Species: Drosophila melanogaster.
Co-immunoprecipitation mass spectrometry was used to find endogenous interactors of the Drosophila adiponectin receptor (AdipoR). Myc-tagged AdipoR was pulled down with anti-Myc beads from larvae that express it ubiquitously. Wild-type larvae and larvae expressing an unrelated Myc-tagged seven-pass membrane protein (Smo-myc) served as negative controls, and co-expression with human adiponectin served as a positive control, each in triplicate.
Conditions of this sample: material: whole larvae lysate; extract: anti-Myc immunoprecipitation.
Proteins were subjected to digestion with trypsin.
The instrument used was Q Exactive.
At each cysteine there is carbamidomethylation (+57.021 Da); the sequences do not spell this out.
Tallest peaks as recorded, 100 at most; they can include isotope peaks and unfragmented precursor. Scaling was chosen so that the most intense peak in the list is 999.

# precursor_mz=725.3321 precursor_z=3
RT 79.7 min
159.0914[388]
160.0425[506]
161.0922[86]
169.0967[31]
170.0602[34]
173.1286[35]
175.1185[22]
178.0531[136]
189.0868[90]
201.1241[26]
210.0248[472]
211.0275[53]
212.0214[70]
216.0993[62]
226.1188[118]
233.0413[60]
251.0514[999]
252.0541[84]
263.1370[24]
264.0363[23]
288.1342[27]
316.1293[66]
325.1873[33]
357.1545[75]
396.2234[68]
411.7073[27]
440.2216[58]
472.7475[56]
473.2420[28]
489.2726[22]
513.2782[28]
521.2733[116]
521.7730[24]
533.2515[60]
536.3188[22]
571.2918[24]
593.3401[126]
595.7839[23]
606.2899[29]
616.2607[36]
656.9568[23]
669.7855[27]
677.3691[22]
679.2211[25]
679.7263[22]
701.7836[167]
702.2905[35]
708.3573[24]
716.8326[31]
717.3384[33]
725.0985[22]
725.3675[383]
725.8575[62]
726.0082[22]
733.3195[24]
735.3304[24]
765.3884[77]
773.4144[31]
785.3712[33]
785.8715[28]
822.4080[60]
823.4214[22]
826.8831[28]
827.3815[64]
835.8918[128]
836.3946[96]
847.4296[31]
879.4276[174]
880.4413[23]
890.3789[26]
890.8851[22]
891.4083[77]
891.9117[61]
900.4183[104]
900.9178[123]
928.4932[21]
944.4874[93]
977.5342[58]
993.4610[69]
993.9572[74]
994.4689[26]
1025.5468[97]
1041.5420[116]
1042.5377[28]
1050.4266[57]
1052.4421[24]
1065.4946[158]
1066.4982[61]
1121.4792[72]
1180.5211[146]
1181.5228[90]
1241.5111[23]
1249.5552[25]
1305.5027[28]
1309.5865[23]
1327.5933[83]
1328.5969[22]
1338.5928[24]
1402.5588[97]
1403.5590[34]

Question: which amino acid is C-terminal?
Lysine (K).

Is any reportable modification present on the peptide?
Yes, it bears deamidation on N9.

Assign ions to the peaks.
* 536.3188 = y5
* 593.3401 = y6
* 765.3884 = y8
* 822.4080 = y9
* 411.7073 = y9++
* 879.4276 = y10
* 440.2216 = y10++
* 1065.4946 = y12
* 533.2515 = y12++
* 1180.5211 = y13
* 1327.5933 = y14
* 785.3712 = y16++
* 835.8918 = y17++
* 900.4183 = y18++
* 993.4610 = y19++
* 189.0868 = b2
* 1309.5865 = y14-H2O
* 826.8831 = y17-H2O++
* 827.3815 = y17-NH3++
* 891.4083 = y18-H2O++
* 357.1545 = b3-H2O
* 161.0922 = a2
* 159.0914 = Imm-W
* 785.8715 = y16++ isotope
* 836.3946 = y17++ isotope
* 891.9117 = y18-H2O++ isotope
* 900.9178 = y18++ isotope
* 993.9572 = y19++ isotope
* 1066.4982 = y12 isotope
* 1181.5228 = y13 isotope
* 1328.5969 = y14 isotope

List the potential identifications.
STWETNKFN(deam)GEGGGDGGGFKK (prob. 0.99)

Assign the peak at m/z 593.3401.
For m/z 593.3401, the assignment is y6: the last 6 residues (GGGFKK), charge 1+.

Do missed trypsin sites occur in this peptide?
2: after K7 and K20.

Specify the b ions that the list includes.
b2.

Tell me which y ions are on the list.
y5, y6, y8, y9, y10, y12, y13, y14, y16, y17, y18 and y19.